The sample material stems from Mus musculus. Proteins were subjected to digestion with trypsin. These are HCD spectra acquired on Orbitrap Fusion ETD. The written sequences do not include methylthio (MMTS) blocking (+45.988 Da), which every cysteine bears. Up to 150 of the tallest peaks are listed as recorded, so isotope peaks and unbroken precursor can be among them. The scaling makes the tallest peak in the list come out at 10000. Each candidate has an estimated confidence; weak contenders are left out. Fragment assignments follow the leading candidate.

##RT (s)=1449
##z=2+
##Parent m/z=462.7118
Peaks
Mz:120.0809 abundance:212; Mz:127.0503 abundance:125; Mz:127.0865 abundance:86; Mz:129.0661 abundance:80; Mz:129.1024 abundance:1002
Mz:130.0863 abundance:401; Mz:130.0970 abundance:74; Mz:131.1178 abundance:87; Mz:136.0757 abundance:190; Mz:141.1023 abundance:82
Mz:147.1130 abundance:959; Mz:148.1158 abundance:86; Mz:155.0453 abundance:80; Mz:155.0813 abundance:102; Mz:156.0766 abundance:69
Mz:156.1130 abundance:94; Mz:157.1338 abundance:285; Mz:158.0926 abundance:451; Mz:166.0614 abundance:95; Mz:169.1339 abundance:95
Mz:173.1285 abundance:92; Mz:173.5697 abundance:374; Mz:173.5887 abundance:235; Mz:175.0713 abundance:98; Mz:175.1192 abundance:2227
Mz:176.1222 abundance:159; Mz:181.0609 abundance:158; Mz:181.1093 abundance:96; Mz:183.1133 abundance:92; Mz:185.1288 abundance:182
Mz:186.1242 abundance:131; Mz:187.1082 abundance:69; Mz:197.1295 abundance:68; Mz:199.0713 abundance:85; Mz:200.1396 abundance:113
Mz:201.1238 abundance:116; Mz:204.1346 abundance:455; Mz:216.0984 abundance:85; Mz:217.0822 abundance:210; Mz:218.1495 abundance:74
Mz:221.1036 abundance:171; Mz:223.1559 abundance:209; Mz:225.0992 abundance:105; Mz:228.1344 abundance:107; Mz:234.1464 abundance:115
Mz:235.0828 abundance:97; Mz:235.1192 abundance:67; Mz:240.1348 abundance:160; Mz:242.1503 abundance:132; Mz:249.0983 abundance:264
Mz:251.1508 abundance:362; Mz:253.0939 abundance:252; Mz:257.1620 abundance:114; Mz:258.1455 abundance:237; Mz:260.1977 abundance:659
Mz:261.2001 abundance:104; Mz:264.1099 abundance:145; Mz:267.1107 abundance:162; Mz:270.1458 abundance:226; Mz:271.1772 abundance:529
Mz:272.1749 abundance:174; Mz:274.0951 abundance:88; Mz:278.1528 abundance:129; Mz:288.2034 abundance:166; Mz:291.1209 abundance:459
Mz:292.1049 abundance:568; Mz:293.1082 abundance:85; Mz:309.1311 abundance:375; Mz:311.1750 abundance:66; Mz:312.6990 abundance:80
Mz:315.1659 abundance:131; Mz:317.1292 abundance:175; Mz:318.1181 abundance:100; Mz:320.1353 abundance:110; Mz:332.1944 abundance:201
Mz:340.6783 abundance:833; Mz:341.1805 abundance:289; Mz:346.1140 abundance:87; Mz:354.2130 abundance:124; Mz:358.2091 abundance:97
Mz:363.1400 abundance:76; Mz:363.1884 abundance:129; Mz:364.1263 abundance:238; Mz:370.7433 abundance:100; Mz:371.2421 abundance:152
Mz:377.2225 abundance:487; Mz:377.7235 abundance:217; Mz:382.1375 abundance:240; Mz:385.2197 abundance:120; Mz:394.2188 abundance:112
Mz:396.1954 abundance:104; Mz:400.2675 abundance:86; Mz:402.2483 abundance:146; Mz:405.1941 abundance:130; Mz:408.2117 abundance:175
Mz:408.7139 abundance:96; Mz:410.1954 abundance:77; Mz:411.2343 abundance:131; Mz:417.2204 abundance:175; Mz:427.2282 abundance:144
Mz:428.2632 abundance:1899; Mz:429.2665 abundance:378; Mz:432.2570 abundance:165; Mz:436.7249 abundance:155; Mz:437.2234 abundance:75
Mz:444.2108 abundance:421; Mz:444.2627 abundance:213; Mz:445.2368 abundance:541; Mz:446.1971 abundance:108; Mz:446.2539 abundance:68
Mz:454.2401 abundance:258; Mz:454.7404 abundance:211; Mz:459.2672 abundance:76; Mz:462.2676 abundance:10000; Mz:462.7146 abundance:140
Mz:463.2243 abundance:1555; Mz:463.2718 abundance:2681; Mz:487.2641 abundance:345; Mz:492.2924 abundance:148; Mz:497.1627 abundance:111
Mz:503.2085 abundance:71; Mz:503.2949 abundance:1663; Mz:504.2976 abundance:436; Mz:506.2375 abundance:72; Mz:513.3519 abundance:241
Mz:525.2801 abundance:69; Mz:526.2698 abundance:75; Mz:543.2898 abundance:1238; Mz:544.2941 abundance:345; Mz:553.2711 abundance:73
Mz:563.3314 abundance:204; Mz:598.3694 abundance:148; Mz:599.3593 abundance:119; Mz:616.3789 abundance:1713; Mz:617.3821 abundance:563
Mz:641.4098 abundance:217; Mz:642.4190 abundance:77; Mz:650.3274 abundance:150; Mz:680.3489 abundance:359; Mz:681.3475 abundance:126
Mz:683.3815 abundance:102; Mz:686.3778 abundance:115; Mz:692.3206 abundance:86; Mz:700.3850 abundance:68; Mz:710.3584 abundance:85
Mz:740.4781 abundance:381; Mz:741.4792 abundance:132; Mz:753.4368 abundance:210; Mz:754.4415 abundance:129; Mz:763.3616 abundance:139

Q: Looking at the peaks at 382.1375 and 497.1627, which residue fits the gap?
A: For a gap of 115.0252, the match is aspartate (D), with residue mass 115.0269.

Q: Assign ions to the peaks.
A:
ion	m/z
y1	175.1192
y3	371.2421
y4	428.2632
y5	543.2898
y6	680.3489
y6++	340.6783
b3	382.1375
b4	497.1627
y1-NH3	158.0926
y2-NH3	257.1620
y3-NH3	354.2130
y4-NH3	411.2343
y5-H2O	525.2801
y7-H2O++	396.1954
b3-H2O	364.1263
a2	217.0822
precursor++	462.7146
y1 isotope	176.1222
y6++ isotope	341.1805
y4 isotope	429.2665
y5 isotope	544.2941
y6 isotope	681.3475

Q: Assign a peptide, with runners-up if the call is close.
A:
#1 DEHDGPVR (0.99)

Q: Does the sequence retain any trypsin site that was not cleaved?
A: Zero.

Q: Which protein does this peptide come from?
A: Coatomer subunit alpha (Copa, Q8CIE6), residues 48 to 55.

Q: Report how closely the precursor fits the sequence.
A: Calc. m/z 462.7121, error -0.7 ppm.

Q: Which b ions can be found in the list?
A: b3 and b4.